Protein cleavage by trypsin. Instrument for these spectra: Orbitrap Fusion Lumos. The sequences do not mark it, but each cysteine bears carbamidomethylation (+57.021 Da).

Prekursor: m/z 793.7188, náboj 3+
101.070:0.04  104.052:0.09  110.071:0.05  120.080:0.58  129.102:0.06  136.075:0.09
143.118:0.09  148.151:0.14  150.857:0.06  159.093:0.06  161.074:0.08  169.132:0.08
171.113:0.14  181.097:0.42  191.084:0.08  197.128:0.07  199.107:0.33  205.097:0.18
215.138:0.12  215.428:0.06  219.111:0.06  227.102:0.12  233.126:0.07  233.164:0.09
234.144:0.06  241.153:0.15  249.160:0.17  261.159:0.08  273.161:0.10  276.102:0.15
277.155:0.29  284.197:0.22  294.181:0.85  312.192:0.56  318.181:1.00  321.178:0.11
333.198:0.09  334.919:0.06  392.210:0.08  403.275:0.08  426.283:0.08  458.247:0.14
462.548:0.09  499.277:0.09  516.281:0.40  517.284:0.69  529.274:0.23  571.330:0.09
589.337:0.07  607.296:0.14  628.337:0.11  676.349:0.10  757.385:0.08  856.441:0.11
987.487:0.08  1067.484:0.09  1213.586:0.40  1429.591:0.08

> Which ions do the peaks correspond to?
234.144 -> y2 | 321.178 -> y3 | 392.210 -> y4 | 529.274 -> y5 | 628.337 -> y6 | 757.385 -> y7 | 856.441 -> y8 | 987.487 -> y9 | 1213.586 -> y11 | 607.296 -> y11++ | 171.113 -> b2 | 318.181 -> b3 | 129.102 -> y1-H2O | 143.118 -> a2 | 276.102 -> internal SMG | 104.052 -> imm M | 110.071 -> imm H | 120.080 -> imm F

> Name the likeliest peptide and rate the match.
GLFLISMGMTDPEMVEVHASSK
Probability: 99%
Other candidates: none in contention